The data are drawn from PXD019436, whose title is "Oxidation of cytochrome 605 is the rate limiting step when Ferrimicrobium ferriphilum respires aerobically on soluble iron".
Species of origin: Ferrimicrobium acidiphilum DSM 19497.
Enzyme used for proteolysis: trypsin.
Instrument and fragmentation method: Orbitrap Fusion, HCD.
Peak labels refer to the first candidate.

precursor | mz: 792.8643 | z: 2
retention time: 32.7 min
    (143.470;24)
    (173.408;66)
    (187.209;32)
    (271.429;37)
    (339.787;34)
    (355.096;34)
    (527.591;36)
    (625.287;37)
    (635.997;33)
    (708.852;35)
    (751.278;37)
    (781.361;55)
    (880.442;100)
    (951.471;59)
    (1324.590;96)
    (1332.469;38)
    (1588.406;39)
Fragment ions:
880.442 → b8
1324.590 → b12
951.471 → b9
781.361 → b7
Best match: IAAHQMEVAEEDLE, 0.85
Modifications: none; Theoretical neutral mass: 1583.7137 Da; Explained intensity: 39%; Source protein: Carbon monoxide dehydrogenase large chain (cutL1, A0A0D8FW69); Protein positions: 576-589; Measured neutral mass: 1583.714 Da; Specificity: one end was not made by the enzyme; Stretches of unproven order: I1-E7, E10-D12, L13-E14